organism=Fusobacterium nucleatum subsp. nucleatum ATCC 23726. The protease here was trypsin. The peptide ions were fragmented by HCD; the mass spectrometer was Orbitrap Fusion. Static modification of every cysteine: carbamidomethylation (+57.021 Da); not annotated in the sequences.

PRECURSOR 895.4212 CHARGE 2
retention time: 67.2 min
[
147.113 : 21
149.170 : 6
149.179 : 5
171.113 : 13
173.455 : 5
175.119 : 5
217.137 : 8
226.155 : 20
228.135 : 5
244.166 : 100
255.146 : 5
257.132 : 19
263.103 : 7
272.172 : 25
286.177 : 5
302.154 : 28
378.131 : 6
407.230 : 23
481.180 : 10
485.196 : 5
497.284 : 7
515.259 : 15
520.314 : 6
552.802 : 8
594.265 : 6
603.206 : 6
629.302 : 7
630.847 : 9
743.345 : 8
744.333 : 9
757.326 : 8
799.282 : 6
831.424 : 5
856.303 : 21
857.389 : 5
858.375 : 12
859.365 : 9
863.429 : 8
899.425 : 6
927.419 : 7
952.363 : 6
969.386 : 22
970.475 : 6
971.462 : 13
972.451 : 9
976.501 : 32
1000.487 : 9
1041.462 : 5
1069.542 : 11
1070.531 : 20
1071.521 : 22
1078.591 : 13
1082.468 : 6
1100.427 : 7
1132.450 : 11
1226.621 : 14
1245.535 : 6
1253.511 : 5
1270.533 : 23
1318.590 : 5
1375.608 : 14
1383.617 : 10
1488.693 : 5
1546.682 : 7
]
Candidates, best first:
* GLMLGSCAHNNDIYPK | 99%
Calculated monoisotopic mass: 1788.8287 Da | Error: -0.5 ppm | Explained intensity: 45% | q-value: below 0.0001 | Protein's organism: Fusobacterium nucleatum | Observed mass: 1788.828 Da | Residues the ladder does not order: G1-L2, S6-C7, N11-D12
Peak annotations: y1 (147.11), b2 (171.11), y2-H2O (226.16), y2 (244.17), b3 (302.15), y3 (407.23), internal HNND (481.18), y4 (520.31), y7 (863.43), a9 (899.43), b9 (927.42), y8 (1000.49), b10 (1041.46), y9 (1071.52), b12-NH3 (1253.51), b12 (1270.53), y11 (1318.59), y12 (1375.61), b13 (1383.62), y13 (1488.69), b14 (1546.68)